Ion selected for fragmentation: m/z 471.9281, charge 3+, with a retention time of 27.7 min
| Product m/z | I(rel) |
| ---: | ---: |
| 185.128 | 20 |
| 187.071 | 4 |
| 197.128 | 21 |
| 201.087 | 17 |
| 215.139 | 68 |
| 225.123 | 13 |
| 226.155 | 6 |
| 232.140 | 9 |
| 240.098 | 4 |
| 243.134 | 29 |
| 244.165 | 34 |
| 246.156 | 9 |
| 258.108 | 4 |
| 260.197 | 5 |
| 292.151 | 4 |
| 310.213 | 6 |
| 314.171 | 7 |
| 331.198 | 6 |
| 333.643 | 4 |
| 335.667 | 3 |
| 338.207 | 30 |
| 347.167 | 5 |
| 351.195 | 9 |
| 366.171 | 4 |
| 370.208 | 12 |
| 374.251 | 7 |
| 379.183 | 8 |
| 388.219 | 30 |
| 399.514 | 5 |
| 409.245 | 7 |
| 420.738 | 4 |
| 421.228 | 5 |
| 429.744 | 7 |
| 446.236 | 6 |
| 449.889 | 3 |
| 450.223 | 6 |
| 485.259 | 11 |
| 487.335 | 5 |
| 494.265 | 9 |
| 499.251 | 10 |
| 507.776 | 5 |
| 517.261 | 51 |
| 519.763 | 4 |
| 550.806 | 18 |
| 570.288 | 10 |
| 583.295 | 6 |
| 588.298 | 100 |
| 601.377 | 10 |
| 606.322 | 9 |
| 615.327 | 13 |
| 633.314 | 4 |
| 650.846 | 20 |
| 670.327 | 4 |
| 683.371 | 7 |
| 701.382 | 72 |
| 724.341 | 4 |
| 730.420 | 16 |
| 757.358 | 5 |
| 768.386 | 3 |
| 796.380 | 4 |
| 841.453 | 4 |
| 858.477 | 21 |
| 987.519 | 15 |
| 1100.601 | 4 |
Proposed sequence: IAELEQENLKAR (confidence 99%)
PTMs: none
Matched intensity: 25%
Bonds covered: 10 of 11
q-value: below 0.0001
Protein match: Uncharacterized protein (CTHT_0011900, G0S106)
Location: 380-391
Species: Chaetomium thermophilum
Stretches of unproven order: A11-R12
What each peak is: 185.128 [b2], 246.156 [y2], 314.171 [b3], 374.251 [y3], 409.245 [b4-H2O], 420.738 [y7-H2O++], 421.228 [y7-NH3++], 429.744 [y7++], 485.259 [y8-H2O++], 487.335 [y4], 494.265 [y8++], 550.806 [y9++], 601.377 [y5], 606.322 [y10-H2O++], 615.327 [y10++], 650.846 [y11++], 730.420 [y6], 841.453 [y7-NH3], 858.477 [y7], 987.519 [y8], 1100.601 [y9]

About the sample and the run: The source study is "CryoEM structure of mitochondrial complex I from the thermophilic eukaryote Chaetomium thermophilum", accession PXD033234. organism=Thermochaetoides thermophila. Sample details: material: purified mitochondrial complex I. The protein sample was treated with trypsin for digestion. Mass spectrometer: Orbitrap Fusion Lumos. Fragmentation method: HCD.